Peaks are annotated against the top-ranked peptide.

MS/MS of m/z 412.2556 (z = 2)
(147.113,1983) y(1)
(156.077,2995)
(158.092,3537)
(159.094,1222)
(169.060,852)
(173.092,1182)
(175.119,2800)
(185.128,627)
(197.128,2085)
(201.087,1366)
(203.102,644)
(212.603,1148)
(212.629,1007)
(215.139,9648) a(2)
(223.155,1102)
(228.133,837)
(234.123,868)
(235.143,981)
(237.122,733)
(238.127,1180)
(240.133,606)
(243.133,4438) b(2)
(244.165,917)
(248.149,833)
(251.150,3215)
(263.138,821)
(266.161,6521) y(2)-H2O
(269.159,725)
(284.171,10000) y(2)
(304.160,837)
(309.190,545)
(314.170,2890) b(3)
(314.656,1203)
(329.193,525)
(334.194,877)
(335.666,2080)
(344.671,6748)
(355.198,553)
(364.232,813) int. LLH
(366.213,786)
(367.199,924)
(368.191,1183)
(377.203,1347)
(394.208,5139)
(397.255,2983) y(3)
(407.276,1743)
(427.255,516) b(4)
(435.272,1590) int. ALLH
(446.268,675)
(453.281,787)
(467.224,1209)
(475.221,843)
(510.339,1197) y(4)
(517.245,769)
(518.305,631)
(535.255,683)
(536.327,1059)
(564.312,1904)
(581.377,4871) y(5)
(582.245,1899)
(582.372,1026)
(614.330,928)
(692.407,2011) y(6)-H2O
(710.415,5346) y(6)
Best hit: IEALLHK 99%
Molecular formula: C38H66N10O10 | Mass error: +0.4 ppm | Intensity explained: 44% | Protein match: Presequence protease, mitochondrial (PITRM1, Q5JRX3) | Organism: Homo sapiens | Precursor neutral mass: 822.497 Da | Order not shown by the fragments: none

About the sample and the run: The sample originates from Homo sapiens. Sample details: strain: A549; material: cells; extract: streptavidin pull-down of biotinylated proteins. Digested with trypsin. Tandem mass spectra were obtained on Q Exactive HF by means of HCD fragmentation.